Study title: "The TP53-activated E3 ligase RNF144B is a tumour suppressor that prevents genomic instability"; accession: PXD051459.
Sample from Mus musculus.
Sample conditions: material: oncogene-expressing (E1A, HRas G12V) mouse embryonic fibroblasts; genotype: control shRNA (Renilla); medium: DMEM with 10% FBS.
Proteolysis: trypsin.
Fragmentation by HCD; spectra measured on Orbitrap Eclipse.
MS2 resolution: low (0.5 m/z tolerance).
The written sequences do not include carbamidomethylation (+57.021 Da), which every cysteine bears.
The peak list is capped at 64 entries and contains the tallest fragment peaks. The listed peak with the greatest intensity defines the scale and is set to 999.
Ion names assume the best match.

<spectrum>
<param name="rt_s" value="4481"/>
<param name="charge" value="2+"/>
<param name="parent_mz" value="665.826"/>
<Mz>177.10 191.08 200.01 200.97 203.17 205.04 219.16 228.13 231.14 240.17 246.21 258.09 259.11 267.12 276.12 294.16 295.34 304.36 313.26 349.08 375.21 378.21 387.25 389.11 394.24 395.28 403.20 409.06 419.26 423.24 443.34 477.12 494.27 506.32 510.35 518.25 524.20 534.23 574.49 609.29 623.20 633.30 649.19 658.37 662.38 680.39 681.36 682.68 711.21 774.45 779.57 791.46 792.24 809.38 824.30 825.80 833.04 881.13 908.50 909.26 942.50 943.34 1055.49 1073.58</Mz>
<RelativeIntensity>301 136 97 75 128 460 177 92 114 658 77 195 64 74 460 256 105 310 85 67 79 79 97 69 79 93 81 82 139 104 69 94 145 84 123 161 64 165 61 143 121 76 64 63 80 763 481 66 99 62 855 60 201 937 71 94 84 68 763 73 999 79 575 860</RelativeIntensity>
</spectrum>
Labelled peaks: y(3) (423.24) | y(5) (623.20) | y(6) (779.57) | y(7) (942.50) | b(3) (389.11) | b(7) (908.50) | y(4)-18 (506.32) | b(2)-18 (258.09) | b(4)-18 (534.23) | y(2) or b(2) (276.12) | y(8) or b(8) (1055.49) | y(7) iso1 (943.34)
Best candidate: CDIYRVTFEK
Match probability: 0.99
Elemental formula: C59H91N15O18S
Bonds covered: 4 of 9
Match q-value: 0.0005
Observed mass: 1329.637 Da
Residues the ladder does not order: C1-I3, V6-T7, F8-K10